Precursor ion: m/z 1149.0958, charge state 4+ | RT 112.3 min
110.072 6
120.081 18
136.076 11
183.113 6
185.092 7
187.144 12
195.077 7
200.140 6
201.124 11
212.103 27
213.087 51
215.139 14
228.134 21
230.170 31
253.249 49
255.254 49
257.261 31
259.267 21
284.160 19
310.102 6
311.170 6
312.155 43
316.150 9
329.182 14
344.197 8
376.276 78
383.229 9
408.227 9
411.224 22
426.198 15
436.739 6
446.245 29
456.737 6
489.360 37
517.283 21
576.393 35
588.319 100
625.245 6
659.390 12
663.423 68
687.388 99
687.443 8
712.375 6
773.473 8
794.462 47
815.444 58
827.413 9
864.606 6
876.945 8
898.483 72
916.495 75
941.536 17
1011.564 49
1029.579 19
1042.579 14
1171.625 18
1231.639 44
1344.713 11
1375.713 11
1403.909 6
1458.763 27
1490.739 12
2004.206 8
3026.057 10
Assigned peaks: [(376.276, "y1"), (489.360, "y2"), (576.393, "y3"), (663.423, "y4"), (794.462, "y5"), (941.536, "y6"), (1042.579, "y7"), (1171.625, "y8"), (1375.713, "y10"), (1490.739, "y11"), (446.245, "b2"), (517.283, "b3"), (588.319, "b4"), (687.388, "b5"), (815.444, "b6"), (916.495, "b7"), (1029.579, "b8"), (1231.639, "b10"), (1344.713, "b11"), (1458.763, "b12"), (898.483, "b7-H2O"), (1011.564, "b8-H2O"), (659.390, "a5"), (183.113, "int LS-H2O"), (185.092, "int PD-CO"), (187.144, "int TL-CO"), (200.140, "int VQ-CO"), (201.124, "int LS"), (212.103, "int NP"), (213.087, "int PD"), (215.139, "int TL"), (228.134, "int VQ"), (311.170, "int VQT-H2O"), (312.155, "int PDV"), (316.150, "int LSD"), (329.182, "int VQT"), (411.224, "int PDVV"), (426.198, "int NPDV"), (120.081, "immonium F"), (136.076, "immonium Y"), (230.170, "whole tag")]
Candidate peptides: {"[+229.1629]-TDAAVQTLSDINPDVVLESYTLNITTVDGFETFMSSLK[+229.1629]": "99%"}
Error: +0.9 ppm; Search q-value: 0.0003; Protein: Ubiquitin-like modifier-activating enzyme 5 (KIW84_051696, A0A9D5ADZ1); Position in protein: 140-177; Observed mass: 4592.354 Da; Order not fixed by the main ion series: T1-D2, S9-D10, P13-V27, G29-F30

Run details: The origin of the sample is Lathyrus oleraceus subsp. oleraceus. Sample details: material: seed protein isolate. Digestion enzyme: trypsin. Spectra were acquired on Q Exactive.